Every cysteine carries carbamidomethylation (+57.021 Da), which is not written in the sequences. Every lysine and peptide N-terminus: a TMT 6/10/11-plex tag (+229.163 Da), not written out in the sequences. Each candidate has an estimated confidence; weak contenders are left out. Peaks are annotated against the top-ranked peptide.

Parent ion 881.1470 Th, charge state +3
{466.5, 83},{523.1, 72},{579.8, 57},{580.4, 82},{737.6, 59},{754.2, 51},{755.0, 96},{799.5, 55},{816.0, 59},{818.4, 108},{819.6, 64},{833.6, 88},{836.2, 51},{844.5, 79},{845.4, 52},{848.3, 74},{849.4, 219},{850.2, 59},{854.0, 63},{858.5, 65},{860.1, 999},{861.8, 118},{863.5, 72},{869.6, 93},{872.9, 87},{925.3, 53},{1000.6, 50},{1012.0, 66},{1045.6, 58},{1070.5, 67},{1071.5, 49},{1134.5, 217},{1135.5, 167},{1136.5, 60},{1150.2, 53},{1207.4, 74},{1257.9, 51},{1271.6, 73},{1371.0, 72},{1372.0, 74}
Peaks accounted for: 1134.5 [y9], 1271.6 [y10 +H], 1150.2 [y20^2], 818.4 [b6], 466.5 [b7^2 +L], 1045.6 [b8 +N], 1257.9 [b10 +IV], 1371.0 [b11 +L], 858.5 [b14-H2O^2], 1135.5 [y9 isotope], 1372.0 [b11 isotope]
Shortlist: {"IAGTVFLNIVLHPEEM[+15.9949]TVEQR": "90%"}
Mods: oxidation on M16 | Monoisotopic mass: 2640.4148 Da | Explained intensity: 25% | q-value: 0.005 | Protein's organism: Paratrimastix pyriformis

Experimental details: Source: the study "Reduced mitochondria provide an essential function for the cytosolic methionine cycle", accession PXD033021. Derived from Paratrimastix pyriformis. Experimental condition: material: cells; tmt channels: differential centrifugation subcellular fractions (LOPIT). The digest was prepared with trypsin. Instrument = Orbitrap Fusion; fragmentation = CID. Fragment tolerance: 0.5 m/z.